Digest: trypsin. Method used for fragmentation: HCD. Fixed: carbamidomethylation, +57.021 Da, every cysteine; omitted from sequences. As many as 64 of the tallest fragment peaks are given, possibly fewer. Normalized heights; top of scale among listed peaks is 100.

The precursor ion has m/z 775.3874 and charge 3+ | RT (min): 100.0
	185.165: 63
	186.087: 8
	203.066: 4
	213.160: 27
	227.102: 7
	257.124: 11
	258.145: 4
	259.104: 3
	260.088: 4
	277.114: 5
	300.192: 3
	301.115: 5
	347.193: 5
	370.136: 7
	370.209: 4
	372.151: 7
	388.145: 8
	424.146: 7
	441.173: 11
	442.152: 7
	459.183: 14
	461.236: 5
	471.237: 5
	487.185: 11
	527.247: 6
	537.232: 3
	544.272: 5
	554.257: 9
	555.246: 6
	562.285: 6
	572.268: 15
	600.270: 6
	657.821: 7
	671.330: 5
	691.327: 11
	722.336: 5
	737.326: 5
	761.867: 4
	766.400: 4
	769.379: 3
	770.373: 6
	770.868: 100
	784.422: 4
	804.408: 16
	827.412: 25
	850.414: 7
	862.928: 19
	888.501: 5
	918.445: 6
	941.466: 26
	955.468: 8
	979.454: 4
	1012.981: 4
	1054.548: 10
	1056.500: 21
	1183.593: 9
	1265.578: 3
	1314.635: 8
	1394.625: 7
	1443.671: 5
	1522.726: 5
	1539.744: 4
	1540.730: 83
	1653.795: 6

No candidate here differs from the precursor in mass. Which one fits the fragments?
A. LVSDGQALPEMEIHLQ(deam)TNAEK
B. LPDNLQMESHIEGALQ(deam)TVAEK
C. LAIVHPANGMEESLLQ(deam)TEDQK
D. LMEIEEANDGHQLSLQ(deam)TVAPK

It is A, LVSDGQALPEMEIHLQ(deam)TNAEK.

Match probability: 0.99
Ions assigned:
  185.165 a2+
  186.087 int(GQ)
  203.066 int(SD)
  213.160 b2+
  227.102 int(PE)
  257.124 int(GQA)
  258.145 y2-H2O+
  260.088 int(SDG)
  300.192 b3+
  301.115 int(DGQ)
  347.193 y3+
  370.209 int(GQAL)
  372.151 int(DGQA)
  388.145 int(SDGQ)
  461.236 y4+
  471.237 y8++
  487.185 int(PEME)
  544.272 y5-H2O+
  562.285 y5+
  600.270 int(PEMEI)
  657.821 y11++
  671.330 b7+
  691.327 y6+
  722.336 y12++
  737.326 int(PEMEIH)
  761.867 y13-H2O++
  766.400 b8-H2O+
  769.379 precursor-H2O+++
  770.868 y13++
  784.422 b8+
  804.408 y7+
  827.412 y14++
  862.928 y15++
  918.445 y16-NH3++
  941.466 y8+
  955.468 y17++
  1012.981 y18++
  1054.548 y9+
  1056.500 y19++
  1183.593 y10+
  1314.635 y11+
  1443.671 y12+
  1522.726 y13-H2O+
  1540.730 y13+
  1653.795 y14+